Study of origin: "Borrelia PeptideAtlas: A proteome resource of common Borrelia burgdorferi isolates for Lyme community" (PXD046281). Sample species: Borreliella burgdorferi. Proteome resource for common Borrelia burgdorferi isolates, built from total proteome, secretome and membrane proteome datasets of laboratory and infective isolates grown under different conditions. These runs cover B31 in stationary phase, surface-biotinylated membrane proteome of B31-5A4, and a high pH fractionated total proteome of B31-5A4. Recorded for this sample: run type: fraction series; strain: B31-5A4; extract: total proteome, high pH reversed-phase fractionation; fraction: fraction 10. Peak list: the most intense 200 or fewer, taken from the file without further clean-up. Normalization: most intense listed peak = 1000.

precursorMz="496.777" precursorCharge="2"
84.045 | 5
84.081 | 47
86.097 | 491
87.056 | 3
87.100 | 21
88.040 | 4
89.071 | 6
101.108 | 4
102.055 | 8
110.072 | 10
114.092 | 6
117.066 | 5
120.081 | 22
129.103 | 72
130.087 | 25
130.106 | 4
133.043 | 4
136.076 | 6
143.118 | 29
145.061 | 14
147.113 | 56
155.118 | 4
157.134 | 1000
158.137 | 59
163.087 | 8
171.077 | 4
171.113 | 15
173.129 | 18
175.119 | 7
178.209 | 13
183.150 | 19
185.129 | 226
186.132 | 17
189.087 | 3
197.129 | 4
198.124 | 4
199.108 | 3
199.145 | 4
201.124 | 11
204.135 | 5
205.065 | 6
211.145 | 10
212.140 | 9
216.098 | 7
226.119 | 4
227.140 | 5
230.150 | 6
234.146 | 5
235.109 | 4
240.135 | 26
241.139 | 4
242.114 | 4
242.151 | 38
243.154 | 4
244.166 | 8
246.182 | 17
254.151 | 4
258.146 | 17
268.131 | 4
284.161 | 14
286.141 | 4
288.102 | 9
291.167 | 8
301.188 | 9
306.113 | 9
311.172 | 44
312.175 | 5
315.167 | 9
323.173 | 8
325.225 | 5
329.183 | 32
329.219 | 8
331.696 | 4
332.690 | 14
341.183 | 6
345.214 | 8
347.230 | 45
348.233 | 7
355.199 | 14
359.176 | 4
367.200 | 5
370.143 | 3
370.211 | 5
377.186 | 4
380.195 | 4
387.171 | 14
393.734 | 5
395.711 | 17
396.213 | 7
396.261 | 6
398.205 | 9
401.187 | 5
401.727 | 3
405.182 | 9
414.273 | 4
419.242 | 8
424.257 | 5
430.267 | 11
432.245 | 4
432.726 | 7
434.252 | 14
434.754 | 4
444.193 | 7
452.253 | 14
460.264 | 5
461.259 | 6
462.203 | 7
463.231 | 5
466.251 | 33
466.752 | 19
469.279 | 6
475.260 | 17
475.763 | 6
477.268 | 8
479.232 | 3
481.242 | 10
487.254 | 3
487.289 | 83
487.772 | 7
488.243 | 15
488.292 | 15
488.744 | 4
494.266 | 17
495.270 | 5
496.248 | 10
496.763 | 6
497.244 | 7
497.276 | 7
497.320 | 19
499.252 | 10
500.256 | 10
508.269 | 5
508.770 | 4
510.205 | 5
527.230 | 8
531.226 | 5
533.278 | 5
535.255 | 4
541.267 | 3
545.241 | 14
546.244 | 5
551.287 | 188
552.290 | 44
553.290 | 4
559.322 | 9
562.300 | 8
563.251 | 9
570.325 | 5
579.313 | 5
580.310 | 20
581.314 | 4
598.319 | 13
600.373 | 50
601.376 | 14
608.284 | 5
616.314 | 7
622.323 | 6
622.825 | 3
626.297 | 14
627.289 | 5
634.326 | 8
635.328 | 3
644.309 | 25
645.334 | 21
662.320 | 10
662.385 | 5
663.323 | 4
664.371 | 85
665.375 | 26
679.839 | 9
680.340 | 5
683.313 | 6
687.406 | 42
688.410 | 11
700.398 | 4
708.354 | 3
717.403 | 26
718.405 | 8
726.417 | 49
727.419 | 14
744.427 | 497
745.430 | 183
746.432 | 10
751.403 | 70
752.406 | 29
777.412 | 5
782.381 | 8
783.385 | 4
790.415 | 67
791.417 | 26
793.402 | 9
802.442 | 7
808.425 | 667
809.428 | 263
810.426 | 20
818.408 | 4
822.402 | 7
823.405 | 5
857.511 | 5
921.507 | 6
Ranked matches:
  AIGSIGM(ox)TVK [high, 99%]
Mods: oxidation on M7; Chemical formula: C42H77N11O14S; Monoisotopic mass: 991.5372 Da; Backbone bonds with an ion: 9 of 9; Residues whose order the peaks leave open: none
Fragment ions:
147.113: y1
246.182: y2
347.230: y3
494.266: y4
551.287: y5
664.371: y6
332.690: y6^2
751.403: y7
808.425: y8
921.507: y9
461.259: y9^2
185.129: b2
242.151: b3
329.183: b4
129.103: y1-18
130.087: y1-17
329.219: y3-18
430.267: y4-64
487.289: y5-64
533.278: y5-18
600.373: y6-64
687.406: y7-64
367.200: y7-18^2
744.427: y8-64
790.415: y8-18
395.711: y8-18^2
857.511: y9-64
452.253: y9-18^2
311.172: b4-18
424.257: b5-18
157.134: a2
301.188: a4
487.772: precursor-18^2
117.066: internal GS-28
143.118: internal IG-28
145.061: internal GS
171.113: internal IG
173.129: internal SI-28
201.124: internal SI
205.065: internal GM(ox)
240.135: internal IGS-18
258.146: internal IGS
288.102: internal GM(ox)T-18
306.113: internal GM(ox)T
315.167: internal GSIG
405.182: internal SIGM(ox)
84.081: K-17 immonium
86.097: L/I immonium
101.108: K immonium
87.100: L/I immonium iso1
130.106: y1-18 iso1
158.137: a2 iso1
186.132: b2 iso1
241.139: internal IGS-18 iso1
243.154: b3 iso1
312.175: b4-18 iso1
348.233: y3 iso1
396.213: y8-18^2 iso1
488.292: y5-64 iso1
495.270: y4 iso1
552.290: y5 iso1
553.290: y5 iso2
601.376: y6-64 iso1
665.375: y6 iso1
688.410: y7-64 iso1
745.430: y8-64 iso1
746.432: y8-64 iso2
752.406: y7 iso1
791.417: y8-18 iso1
809.428: y8 iso1
810.426: y8 iso2